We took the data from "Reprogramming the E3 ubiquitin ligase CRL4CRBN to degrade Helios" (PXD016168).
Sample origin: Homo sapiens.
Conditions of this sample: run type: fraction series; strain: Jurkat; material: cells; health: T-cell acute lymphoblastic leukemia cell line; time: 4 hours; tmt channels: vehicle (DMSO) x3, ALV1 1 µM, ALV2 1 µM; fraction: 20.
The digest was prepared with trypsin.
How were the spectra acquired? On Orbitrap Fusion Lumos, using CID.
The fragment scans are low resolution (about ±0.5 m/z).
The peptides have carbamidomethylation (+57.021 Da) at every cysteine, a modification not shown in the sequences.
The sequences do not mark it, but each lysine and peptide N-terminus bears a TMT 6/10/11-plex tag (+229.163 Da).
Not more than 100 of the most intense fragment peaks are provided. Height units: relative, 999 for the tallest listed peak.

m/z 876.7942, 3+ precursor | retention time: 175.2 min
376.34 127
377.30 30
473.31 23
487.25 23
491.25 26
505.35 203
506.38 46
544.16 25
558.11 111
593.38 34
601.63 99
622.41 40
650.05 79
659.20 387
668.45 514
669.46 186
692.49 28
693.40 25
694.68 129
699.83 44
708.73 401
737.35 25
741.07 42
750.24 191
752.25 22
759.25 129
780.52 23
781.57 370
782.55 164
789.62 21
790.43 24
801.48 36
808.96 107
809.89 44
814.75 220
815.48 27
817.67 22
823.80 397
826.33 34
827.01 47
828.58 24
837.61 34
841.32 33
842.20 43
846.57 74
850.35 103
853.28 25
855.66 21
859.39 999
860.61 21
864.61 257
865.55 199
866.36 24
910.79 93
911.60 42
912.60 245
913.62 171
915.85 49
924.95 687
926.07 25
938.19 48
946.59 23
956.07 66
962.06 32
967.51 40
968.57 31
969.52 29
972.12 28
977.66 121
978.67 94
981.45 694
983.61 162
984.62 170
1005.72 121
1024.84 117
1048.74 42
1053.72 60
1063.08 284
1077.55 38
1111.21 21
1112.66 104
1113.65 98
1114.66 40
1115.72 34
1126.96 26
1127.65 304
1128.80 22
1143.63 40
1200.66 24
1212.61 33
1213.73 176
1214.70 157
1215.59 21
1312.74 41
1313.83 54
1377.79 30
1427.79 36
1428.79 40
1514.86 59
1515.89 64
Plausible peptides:
- SLYVGDLHSDVTEAMLYEK (near certain, 99%)
Modified residues: only the fixed ones; Theoretical neutral mass: 2627.3559 Da; Error: +1.9 ppm; Matched intensity: 69%; Neutral mass: 2627.361 Da; Residues the ladder does not order: S1-Y3, G5-D6
Explained peaks:
859.39	b14++
981.45	b16++
924.95	b15++
668.45	y3
708.73	b11++
823.80	b13++
659.20	b10++
781.57	y4
864.61	b6
912.60	y5
814.75	b13-H2O++
505.35	y2
750.24	b12-H2O++
669.46	y3 13C
1213.73	y8
913.62	y5 13C
782.55	y4 13C
983.61	y6
1214.70	y8 13C
759.25	b12++
376.34	y1
977.66	b7
558.11	b8++
1112.66	y7
601.63	b9++
978.67	b7 13C
846.57	b6-H2O
1515.89	y11 13C
1514.86	y11
506.38	y2 13C
1312.74	y9
1428.79	y10 13C
1427.79	y10
593.38	b3
377.30	y1 13C
692.49	b4